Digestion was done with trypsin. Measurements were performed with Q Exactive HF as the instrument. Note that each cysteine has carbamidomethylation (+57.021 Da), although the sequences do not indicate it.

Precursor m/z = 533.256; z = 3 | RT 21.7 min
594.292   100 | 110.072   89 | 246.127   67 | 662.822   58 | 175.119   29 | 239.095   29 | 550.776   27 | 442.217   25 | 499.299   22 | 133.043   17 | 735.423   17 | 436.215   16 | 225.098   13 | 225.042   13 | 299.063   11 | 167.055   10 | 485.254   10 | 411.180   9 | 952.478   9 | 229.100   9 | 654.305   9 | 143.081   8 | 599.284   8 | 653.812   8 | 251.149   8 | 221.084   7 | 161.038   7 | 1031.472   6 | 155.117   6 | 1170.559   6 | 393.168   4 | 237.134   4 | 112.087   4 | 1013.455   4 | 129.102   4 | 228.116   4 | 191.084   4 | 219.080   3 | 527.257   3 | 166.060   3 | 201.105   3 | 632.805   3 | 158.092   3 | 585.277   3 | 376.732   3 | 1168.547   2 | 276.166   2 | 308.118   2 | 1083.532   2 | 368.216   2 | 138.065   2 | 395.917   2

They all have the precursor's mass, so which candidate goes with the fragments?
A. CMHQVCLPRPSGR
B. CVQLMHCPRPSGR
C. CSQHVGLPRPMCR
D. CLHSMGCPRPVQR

D (CLHSMGCPRPVQR).

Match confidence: 0.99
Explained peaks: 110.072: immonium H, 112.087: immonium R-NH3, 133.043: a_1, 158.092: y_1-NH3, 175.119: y_1, 191.084: internal-SM-CO, 219.080: internal-SM, 225.098: internal-HS, 246.127: a_2, 251.149: internal-LH, 368.216: y_6-NH3²⁺, 376.732: y_6²⁺, 393.168: b_3-H2O, 411.180: b_3, 442.217: y_11³⁺, 485.254: y_8²⁺, 499.299: y_4, 527.257: precursor-H2O³⁺, 550.776: y_9²⁺, 594.292: y_10²⁺, 653.812: y_11-H2O²⁺, 654.305: y_11-NH3²⁺, 662.822: y_11²⁺, 735.423: y_6-NH3, 952.478: y_8-NH3, 1170.559: y_10-NH3